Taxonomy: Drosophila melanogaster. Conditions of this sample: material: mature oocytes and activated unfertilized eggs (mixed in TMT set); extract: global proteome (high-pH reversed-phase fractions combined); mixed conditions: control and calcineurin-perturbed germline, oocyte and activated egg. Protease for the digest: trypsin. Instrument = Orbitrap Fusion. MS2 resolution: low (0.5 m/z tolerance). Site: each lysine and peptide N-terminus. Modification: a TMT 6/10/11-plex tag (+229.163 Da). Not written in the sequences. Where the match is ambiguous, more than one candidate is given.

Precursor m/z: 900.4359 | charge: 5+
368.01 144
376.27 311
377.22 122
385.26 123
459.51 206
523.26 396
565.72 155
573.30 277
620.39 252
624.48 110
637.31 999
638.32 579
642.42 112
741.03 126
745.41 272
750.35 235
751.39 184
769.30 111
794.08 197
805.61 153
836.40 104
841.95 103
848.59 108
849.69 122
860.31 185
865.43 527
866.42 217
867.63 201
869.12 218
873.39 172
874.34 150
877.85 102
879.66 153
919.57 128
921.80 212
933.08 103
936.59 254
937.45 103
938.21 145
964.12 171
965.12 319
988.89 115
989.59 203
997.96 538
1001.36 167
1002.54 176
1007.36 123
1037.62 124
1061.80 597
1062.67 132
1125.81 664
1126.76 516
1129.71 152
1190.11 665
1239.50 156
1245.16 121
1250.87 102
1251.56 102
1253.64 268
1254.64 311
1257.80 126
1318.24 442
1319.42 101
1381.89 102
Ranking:
  TASQQQQQQQQQHSQQQQQQQQQQNNSTADLNM[+15.9949]K	secure
Modified residues: oxidation on M33; Mass error: -0.2 ppm; Share of listed intensity explained: 40%; Backbone bonds with an ion: 15 of 33; From protein: LP18708p (nocte, Q9W2U7); Location: 1473-1506; Organism: Drosophila melanogaster; Precursor neutral mass: 4497.143 Da
Ions assigned:
368.01 144 ?
376.27 311 y1
377.22 122 ?
385.26 123 ?
459.51 206 ?
523.26 396 y2
565.72 155 ?
573.30 277 ?
620.39 252 ?
624.48 110 ?
637.31 999 y3
638.32 579 ?
642.42 112 ?
741.03 126 y11++
745.41 272 b5
750.35 235 y4
751.39 184 ?
769.30 111 ?
794.08 197 ?
805.61 153 ?
836.40 104 ?
841.95 103 ?
848.59 108 ?
849.69 122 ?
860.31 185 ?
865.43 527 y5
866.42 217 y5 M+1
867.63 201 ?
869.12 218 y13++
873.39 172 b6
874.34 150 ?
877.85 102 ?
879.66 153 ?
919.57 128 ?
921.80 212 ?
933.08 103 y14++
936.59 254 y6
937.45 103 y6 M+1
938.21 145 ?
964.12 171 ?
965.12 319 ?
988.89 115 ?
989.59 203 ?
997.96 538 b15++
1001.36 167 ?
1002.54 176 ?
1007.36 123 ?
1037.62 124 y7
1061.80 597 b16++
1062.67 132 ?
1125.81 664 b17++
1126.76 516 ?
1129.71 152 ?
1190.11 665 ?
1239.50 156 ?
1245.16 121 ?
1250.87 102 ?
1251.56 102 ?
1253.64 268 ?
1254.64 311 ?
1257.80 126 ?
1318.24 442 ?
1319.42 101 ?
1381.89 102 b21++